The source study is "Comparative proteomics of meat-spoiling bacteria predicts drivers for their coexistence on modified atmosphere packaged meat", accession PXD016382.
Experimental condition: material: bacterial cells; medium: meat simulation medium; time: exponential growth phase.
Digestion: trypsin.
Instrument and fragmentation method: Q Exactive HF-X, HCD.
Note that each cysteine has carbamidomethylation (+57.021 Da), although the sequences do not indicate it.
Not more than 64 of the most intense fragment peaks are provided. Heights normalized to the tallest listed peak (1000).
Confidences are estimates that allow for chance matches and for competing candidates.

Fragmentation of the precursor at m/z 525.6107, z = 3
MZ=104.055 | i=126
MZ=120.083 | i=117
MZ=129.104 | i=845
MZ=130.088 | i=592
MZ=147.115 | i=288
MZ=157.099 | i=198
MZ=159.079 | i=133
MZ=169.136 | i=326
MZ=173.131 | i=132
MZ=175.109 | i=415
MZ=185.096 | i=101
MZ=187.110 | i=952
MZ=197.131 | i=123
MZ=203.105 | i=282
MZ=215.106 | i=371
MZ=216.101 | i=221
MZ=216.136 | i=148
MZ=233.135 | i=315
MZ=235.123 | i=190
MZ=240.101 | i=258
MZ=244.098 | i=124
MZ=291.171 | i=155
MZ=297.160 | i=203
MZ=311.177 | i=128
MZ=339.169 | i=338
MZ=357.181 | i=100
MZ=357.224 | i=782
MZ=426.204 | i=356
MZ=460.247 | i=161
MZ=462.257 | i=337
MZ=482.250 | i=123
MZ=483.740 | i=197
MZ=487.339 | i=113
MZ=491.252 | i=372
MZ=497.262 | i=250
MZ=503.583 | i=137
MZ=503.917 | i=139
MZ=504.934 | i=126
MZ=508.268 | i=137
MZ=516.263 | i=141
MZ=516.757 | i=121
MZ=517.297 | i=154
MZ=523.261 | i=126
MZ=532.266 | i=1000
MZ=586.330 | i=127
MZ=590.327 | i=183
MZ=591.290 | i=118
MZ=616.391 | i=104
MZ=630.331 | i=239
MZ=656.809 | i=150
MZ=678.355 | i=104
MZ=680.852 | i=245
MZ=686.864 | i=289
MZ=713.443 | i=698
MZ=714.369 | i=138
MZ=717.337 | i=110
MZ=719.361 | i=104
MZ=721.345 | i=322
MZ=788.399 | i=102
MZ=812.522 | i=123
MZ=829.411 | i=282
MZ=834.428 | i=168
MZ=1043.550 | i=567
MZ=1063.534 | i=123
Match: TTNSKPLNEVAEGSK (high, 99%)
PTMs: none
Elemental formula: C65H111N19O26
Matched intensity: 31%
Cleavages seen: 8 of 14
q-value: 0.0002
Species: Carnobacterium maltaromaticum
Precursor neutral mass: 1573.810 Da
Fragment assignments:
ion	m/z
y1	147.12
y3	291.17
y5	491.25
y6	590.33
y7	719.36
y10	1043.55
y11++	586.33
y13++	686.86
b2	203.11
y1-H2O	129.10
y1-NH3	130.09
y2-H2O	216.14
y13-NH3++	678.36
b2-H2O	185.10
a2	175.11
internal LNE-H2O	339.17
internal LNE	357.18